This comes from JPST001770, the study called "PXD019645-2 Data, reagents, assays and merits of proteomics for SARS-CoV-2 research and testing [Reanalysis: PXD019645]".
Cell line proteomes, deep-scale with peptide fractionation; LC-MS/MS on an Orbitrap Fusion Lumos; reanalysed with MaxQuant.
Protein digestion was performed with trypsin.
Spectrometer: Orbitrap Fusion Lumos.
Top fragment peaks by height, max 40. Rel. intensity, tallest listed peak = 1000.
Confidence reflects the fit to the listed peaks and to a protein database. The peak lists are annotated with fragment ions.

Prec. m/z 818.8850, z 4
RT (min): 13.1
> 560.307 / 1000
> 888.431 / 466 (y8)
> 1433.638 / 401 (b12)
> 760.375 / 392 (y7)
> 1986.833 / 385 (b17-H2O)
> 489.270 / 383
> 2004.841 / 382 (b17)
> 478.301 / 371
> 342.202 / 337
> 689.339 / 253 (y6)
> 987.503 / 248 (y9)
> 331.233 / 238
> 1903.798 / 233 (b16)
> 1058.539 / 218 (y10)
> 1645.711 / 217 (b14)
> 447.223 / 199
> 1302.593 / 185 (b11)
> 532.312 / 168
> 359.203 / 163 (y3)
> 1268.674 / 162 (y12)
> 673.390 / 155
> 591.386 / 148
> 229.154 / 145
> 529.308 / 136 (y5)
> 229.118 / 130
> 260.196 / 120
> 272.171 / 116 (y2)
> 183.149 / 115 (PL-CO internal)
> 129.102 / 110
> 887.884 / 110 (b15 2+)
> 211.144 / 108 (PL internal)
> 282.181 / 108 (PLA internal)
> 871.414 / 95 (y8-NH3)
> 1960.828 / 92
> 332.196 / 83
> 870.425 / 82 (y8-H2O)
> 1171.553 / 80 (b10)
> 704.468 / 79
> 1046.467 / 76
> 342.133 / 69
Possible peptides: {"DGSKPLLC[Carbamidomethyl]HYMMPDEETPLAVQAC[Carbamidomethyl]GLSPR": 0.99}
Molecular formula: C139H222N38O45S4
Monoisotopic mass: 3271.5134 Da
Mass error: -0.8 ppm
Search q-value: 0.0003
Measured neutral mass: 3271.511 Da